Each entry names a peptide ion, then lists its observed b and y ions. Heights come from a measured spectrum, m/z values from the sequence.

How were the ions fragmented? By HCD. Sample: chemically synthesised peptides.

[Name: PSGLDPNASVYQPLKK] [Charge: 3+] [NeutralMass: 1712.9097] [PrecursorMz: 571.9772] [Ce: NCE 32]
# m/e  Height  label
147.113  13.87  y1
185.092  19.43  b2
242.114  8.04  b3
243.176  2.16  y4^2
275.208  16.85  y2
355.198  9.56  b4
388.292  4.12  y3
388.737  10.23  y6^2
438.271  5.51  y7^2
470.225  100.00  b5
481.787  10.94  y8^2
485.345  87.45  y4
517.306  4.43  y9^2
567.277  11.65  b6
574.327  2.43  y10^2
613.403  8.64  y5
622.854  38.26  y11^2
680.367  6.24  y12^2
681.320  37.26  b7
736.909  1.06  y13^2
752.357  12.87  b8
765.420  7.90  y14^2
776.466  63.62  y6
808.936  11.66  y15^2
839.389  11.33  b9
875.535  25.05  y7
938.458  5.54  b10
962.567  33.25  y8
1033.604  11.72  y9
1147.647  3.16  y10
1244.700  6.59  y11
1359.727  1.20  y12
//

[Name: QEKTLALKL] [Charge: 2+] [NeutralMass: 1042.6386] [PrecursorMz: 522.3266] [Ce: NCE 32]
# m/e  Height  label
132.102  59.67  y1
244.129  12.21  b4^2
258.108  16.72  b2
260.197  100.00  y2
373.281  15.75  y3
386.203  5.21  b3
393.776  10.62  y7^2
444.318  13.64  y4
456.779  46.68  b8^2
557.402  10.53  y5
600.335  4.08  b5
658.450  19.06  y6
671.372  20.28  b6
784.456  29.03  b7
786.545  23.99  y7
915.587  4.72  y8
//

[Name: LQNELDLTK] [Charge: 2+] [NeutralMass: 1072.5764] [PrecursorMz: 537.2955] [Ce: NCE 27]
# m/e  Height  label
147.113  5.36  y1
242.150  44.48  b2
248.160  10.05  y2
356.193  3.56  b3
361.245  10.01  y3
416.724  0.59  y7^2
476.271  11.52  y4
480.753  11.43  y8^2
485.235  3.04  b4
589.356  12.60  y5
598.320  0.73  b5
713.346  2.14  b6
718.398  10.15  y6
826.430  0.85  b7
832.441  100.00  y7
927.478  1.09  b8
960.500  7.03  y8
//

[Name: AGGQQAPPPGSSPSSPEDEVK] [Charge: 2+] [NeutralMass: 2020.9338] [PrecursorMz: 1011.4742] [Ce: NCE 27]
# m/e  Height  label
129.066  1.14  b2
147.113  2.63  y1
186.087  4.20  b3
246.181  2.90  y2
314.146  16.19  b4
375.224  2.45  y3
442.204  15.09  b5
490.251  2.53  y4
513.242  76.56  b6
610.294  13.66  b7
658.304  3.47  y13^2
706.831  9.94  y14^2
707.347  12.83  b8
716.346  11.35  y6
755.357  83.64  y15^2
790.876  5.06  y16^2
803.378  4.02  y7
804.400  2.18  b9
854.905  0.94  y17^2
861.421  1.72  b10
890.410  1.08  y8
947.445  0.68  y19^2
948.453  3.32  b11
987.463  12.65  y9
1035.485  3.86  b12
1074.495  5.69  y10
1161.527  2.43  y11
1218.548  2.24  y12
1219.570  2.27  b14
1306.602  1.94  b15
1315.601  11.54  y13
1412.654  21.07  y14
1509.707  100.00  y15
1580.744  6.16  y16
//